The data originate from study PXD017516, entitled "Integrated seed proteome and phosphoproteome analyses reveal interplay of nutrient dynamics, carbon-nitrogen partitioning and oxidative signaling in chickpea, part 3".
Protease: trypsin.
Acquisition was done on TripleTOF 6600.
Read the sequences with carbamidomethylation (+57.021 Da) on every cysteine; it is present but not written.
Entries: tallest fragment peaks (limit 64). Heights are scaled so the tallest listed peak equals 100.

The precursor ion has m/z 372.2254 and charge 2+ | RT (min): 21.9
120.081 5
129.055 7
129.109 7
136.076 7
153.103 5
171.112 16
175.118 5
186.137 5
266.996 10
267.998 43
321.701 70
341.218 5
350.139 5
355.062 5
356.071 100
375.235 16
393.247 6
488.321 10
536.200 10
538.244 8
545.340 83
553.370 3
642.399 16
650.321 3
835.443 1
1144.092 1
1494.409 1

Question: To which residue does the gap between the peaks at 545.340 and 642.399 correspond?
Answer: The spacing comes out at 97.059. That corresponds to proline (P), residue mass 97.053.

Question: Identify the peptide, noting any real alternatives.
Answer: TPGLSLR, 0.99

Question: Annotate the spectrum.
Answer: y1 = 175.12 | y3 = 375.24 | y4 = 488.32 | y5 = 545.34 | y6 = 642.40 | y6^2 = 321.70 | a2 = 171.11

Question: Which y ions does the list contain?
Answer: y1, y3, y4, y5 and y6.

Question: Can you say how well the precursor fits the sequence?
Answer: theoretical_mz=372.2241; error=+3.4 ppm.